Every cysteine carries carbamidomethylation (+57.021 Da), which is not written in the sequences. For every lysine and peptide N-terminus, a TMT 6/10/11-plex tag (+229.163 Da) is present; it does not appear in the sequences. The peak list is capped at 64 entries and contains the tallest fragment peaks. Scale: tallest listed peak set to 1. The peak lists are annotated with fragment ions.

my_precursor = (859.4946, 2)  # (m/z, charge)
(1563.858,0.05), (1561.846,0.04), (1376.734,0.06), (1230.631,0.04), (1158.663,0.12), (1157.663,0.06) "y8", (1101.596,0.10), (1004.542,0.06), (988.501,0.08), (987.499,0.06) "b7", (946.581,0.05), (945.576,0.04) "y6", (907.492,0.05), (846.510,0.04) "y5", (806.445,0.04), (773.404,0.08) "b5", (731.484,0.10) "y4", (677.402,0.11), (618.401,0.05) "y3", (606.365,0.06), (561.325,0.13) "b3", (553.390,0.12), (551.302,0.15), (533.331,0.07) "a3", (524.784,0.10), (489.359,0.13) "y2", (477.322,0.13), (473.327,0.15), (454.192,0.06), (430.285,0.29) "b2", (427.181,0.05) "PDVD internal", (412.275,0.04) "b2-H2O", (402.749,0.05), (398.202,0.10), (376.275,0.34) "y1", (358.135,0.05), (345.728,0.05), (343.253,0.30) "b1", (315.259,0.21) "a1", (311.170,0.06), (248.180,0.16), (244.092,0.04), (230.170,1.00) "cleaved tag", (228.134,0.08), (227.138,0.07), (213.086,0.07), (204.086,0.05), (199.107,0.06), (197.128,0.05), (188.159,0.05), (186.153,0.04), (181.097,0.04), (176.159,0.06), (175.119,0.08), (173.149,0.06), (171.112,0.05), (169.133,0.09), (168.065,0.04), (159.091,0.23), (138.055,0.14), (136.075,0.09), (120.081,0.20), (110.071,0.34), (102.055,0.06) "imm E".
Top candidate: ISMPDVDLELK [99%]
Modifications: only the fixed ones | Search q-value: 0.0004 | Protein match: AHNAK nucleoprotein (Ahnak, E9Q616) | Position in protein: 4627-4637 | Taxon: Mus musculus | Residues the ladder does not order: P4-D5

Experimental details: The sample under study is from Mus musculus. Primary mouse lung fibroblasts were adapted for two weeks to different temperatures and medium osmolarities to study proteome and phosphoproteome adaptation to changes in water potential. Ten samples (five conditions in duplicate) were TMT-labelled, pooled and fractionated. Conditions of this sample: material: primary lung fibroblasts; tmt channels: control, hypoosmotic, hyperosmotic, low temperature, high temperature (duplicates) mixed in one run. The proteins had been digested by trypsin. Instrument and fragmentation method: Q Exactive, HCD.